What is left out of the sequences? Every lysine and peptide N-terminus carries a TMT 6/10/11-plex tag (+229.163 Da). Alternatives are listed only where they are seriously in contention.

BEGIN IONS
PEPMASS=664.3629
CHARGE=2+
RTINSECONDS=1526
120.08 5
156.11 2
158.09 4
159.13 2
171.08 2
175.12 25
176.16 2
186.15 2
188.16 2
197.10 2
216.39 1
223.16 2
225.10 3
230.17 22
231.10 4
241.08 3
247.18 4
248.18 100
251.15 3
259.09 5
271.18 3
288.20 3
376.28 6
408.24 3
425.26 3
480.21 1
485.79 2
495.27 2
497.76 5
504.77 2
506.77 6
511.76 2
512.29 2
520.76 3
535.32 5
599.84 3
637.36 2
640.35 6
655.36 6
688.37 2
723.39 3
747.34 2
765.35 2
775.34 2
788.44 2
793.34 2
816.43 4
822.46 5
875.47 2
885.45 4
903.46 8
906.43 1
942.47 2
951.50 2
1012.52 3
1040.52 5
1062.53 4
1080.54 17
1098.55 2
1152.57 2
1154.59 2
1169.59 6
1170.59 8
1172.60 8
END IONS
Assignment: EEVTGASHIR - 99%
Modified residues: only the fixed ones
Molecular formula: C53[13C]4H95N16[15N]O19
Calculated mass: 1326.7095 Da
Matched intensity: 34%
Bond coverage: 5 of 9
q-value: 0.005
Protein: Hemocyanin type 1 (A0A7R6RYX0)
Protein positions: 1267-1276
Precursor neutral mass: 1326.711 Da
Specificity: one end was not made by the enzyme
Stretches of unproven order: E1-T4, G5-A6
Identified fragments: y1 (175.12) | y2 (288.20) | y3 (425.26) | y4 (512.29) | y6 (640.35) | b4 (688.37) | b6 (816.43) | b7 (903.46) | b8 (1040.52) | b8^2 (520.76) | y1-NH3 (158.09) | y2-NH3 (271.18) | y3-NH3 (408.24) | y4-NH3 (495.27) | y7-H2O (723.39) | y8-H2O (822.46) | y9-H2O (951.50) | b7-H2O (885.45) | b8-H2O^2 (511.76) | a6 (788.44) | a7 (875.47) | a8 (1012.52) | p-H2O^2 (655.36) | intact tag (230.17)

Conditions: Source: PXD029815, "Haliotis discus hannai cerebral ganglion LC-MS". The sample comes from Haliotis discus hannai. Sample details: run type: fraction series; material: cerebral ganglion; time of day: 00:00 (group D) and 12:00 (group L) mixed in TMT set. Digested with trypsin. The spectra come from LTQ FT, and fragmentation was by HCD.